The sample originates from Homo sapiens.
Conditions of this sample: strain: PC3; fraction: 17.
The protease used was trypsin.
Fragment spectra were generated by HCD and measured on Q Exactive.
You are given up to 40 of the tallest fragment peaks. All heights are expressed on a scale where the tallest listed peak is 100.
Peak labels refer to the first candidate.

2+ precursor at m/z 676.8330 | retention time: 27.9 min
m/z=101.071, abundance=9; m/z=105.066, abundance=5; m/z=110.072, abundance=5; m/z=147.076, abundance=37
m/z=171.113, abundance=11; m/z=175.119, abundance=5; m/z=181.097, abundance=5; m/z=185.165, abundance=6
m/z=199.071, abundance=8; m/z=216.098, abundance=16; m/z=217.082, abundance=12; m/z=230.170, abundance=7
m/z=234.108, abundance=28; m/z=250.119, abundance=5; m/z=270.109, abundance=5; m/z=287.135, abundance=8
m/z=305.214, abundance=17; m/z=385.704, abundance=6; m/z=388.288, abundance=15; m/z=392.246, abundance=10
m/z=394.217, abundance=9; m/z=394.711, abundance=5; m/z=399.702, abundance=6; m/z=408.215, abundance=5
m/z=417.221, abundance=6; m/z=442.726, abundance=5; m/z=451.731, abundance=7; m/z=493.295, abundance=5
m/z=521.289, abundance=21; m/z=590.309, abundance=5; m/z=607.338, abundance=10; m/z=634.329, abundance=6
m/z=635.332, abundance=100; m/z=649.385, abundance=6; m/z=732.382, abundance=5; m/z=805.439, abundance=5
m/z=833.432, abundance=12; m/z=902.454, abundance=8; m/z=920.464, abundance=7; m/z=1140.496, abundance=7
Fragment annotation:
147.076,y1 +Q
234.108,y2 +S
392.246,b1 +(+304.21)-S
521.289,b2 +E
635.332,b3 +N
732.382,b4 +P
833.432,b5 +T
920.464,b6 +S
216.098,y2-H2O
217.082,y2-NH3
287.135,y3-H2O
902.454,b6-H2O
493.295,a2
607.338,a3
805.439,a5
101.071,Q immonium
305.214,cleaved tag
Sequence: (+304.21)-SENPTSQASQ, probability 99%
Chemical formula: C48[13C]7H90N14[15N]2O23
Bonds covered: 8 of 9
Protein's organism: Homo sapiens